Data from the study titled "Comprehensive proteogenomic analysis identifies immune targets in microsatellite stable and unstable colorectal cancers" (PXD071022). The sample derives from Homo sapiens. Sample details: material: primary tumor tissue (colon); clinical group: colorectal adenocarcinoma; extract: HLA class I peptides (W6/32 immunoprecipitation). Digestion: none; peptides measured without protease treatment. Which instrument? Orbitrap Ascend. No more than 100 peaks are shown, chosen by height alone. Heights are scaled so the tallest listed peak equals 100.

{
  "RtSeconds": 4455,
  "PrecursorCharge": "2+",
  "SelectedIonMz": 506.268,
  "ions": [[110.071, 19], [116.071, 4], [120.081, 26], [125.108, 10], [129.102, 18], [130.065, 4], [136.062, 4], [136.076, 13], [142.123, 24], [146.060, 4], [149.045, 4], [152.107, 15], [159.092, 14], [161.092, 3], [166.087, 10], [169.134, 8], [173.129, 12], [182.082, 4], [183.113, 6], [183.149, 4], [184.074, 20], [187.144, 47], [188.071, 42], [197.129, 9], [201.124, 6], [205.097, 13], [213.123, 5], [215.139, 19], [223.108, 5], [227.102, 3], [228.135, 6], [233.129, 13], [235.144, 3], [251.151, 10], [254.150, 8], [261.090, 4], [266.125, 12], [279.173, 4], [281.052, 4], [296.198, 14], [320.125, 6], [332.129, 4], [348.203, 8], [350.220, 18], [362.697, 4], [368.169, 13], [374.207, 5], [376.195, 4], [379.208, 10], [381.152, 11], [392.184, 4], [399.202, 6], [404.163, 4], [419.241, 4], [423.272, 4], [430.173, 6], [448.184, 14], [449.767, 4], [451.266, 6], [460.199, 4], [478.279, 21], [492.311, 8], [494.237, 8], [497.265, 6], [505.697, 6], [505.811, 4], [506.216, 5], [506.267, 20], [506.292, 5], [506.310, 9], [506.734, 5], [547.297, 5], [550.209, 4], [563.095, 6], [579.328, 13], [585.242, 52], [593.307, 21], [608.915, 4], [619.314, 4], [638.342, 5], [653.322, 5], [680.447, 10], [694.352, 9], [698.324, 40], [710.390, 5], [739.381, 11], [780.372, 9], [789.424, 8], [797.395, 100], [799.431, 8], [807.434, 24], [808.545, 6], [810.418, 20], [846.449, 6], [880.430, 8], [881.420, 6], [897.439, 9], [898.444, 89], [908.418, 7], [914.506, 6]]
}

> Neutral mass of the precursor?
From (m/z − 1.00728) × 2 we get 1010.521 Da.

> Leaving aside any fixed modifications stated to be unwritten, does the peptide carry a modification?
No, there is none to report.

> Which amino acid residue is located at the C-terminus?
Tryptophan (W).

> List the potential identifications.
1. LTVLHQDW, 0.99

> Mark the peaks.
110.071 = immonium H | 159.092 = immonium W | 173.129 = internal TV-CO | 183.113 = internal TV-H2O | 187.144 = a2 | 197.129 = b2-H2O | 201.124 = internal TV | 205.097 = y1 | 215.139 = b2 | 251.151 = internal LH | 266.125 = internal HQ | 296.198 = b3-H2O | 320.125 = y2 | 350.220 = internal VLH | 379.208 = internal LHQ | 381.152 = internal HQD | 399.202 = y6²⁺ | 430.173 = y3-H2O | 448.184 = y3 | 451.266 = internal TVLH | 478.279 = internal VLHQ | 494.237 = internal LHQD | 497.265 = precursor-H2O²⁺ | 506.267 = precursor²⁺ | 585.242 = y4 | 698.324 = y5 | 780.372 = y6-NH3 | 789.424 = b7-H2O | 797.395 = y6 | 807.434 = b7 | 880.430 = y7-H2O | 881.420 = y7-NH3 | 898.444 = y7

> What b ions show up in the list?
b2 and b7.

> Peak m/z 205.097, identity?
m/z 205.097 is assigned as y1, that is, the last residue (W), charge 1+.

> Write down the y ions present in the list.
y1, y2, y3, y4, y5, y6 and y7.

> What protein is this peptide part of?
Immunoglobulin gamma-1 heavy chain (P0DOX5), residues 308 to 315 (not unique: other genes encoding it, 3).